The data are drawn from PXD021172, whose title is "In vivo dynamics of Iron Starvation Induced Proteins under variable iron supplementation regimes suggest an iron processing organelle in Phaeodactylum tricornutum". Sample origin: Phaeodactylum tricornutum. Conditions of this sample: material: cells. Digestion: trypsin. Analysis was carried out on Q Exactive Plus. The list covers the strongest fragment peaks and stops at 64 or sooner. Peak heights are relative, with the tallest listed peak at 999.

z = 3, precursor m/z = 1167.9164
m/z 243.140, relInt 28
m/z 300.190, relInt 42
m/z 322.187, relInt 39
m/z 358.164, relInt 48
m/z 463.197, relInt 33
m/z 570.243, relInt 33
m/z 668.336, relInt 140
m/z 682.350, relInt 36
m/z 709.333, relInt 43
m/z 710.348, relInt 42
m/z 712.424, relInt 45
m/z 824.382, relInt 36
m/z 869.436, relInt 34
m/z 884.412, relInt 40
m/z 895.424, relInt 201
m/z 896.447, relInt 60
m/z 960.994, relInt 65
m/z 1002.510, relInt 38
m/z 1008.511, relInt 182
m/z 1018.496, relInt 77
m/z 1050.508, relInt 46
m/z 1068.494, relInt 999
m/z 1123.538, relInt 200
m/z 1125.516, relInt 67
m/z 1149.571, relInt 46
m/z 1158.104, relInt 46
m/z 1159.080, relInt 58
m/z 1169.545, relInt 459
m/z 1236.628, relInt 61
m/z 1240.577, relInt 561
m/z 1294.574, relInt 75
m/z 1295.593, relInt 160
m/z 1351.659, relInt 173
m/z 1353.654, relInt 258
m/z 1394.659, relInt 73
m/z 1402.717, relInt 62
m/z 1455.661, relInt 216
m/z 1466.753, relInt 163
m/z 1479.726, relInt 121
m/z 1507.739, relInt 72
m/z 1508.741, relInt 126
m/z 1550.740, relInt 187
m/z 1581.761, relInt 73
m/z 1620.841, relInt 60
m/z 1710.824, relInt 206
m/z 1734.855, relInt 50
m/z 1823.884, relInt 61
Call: TVVTDH(cam)NAIDLDQAKIEDLLATPSTDTFSSAR
Assignment confidence: 0.50
Next best: TVVTD(cam)HNAIDLDQAKIEDLLATPSTDTFSSAR (prob. 0.25)
Same sequence; the site is what is uncertain.
Neutral mass: 3500.727 Da
Peak annotations for the leading candidate:
* 300.190 = b3
* 668.336 = y6
* 682.350 = a6
* 710.348 = b6
* 824.382 = b7
* 884.412 = y8
* 895.424 = b8
* 960.994 = b17++
* 1008.511 = b9
* 1018.496 = b18++
* 1068.494 = y10
* 1123.538 = b10
* 1158.104 = b21-H2O++
* 1169.545 = y11
* 1236.628 = b11
* 1240.577 = y12
* 1351.659 = b12
* 1353.654 = y13
* 1466.753 = y14
* 1479.726 = b13
* 1550.740 = b14
* 1581.761 = y15
* 1710.824 = y16
* 1823.884 = y17